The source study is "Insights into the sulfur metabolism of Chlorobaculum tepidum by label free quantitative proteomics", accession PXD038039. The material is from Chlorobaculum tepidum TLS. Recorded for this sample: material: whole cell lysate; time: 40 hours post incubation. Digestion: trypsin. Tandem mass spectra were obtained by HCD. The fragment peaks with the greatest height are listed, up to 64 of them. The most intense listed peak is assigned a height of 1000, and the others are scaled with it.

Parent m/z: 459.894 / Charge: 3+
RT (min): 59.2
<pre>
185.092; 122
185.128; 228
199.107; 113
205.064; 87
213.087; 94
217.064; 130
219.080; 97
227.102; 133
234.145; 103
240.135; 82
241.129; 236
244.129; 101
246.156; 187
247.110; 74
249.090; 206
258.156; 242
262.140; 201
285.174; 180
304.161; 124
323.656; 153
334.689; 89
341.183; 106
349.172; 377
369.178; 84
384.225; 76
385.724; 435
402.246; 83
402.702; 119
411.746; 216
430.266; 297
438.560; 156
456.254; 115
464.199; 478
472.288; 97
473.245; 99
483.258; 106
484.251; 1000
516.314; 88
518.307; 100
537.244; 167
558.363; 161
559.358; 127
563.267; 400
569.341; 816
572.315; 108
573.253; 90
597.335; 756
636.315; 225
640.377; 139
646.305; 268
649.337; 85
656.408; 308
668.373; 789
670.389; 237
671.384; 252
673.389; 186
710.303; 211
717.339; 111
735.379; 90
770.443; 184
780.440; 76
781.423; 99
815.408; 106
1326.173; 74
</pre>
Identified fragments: [(262.140, "y2+"), (349.172, "y3+"), (464.199, "y4+"), (563.267, "y5+"), (710.303, "y6+"), (258.156, "b2+"), (484.251, "b4+"), (597.335, "b5+"), (668.373, "b6+"), (334.689, "b6++"), (815.408, "b7+"), (244.129, "y2-H2O+"), (646.305, "y6-CH4SO+"), (717.339, "y7-CH4SO+"), (241.129, "b2-NH3+"), (456.254, "a4+"), (569.341, "a5+"), (640.377, "a6+"), (438.560, "precursor-CH4SO+++")]
Sequence: TRPELAM(ox)VDSDK (confidence 99%)
Modified residues: oxidation on M7 | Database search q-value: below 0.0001 | Neutral mass: 1376.660 Da | Residues whose order the peaks leave open: T1-R2, P3-E4, D11-K12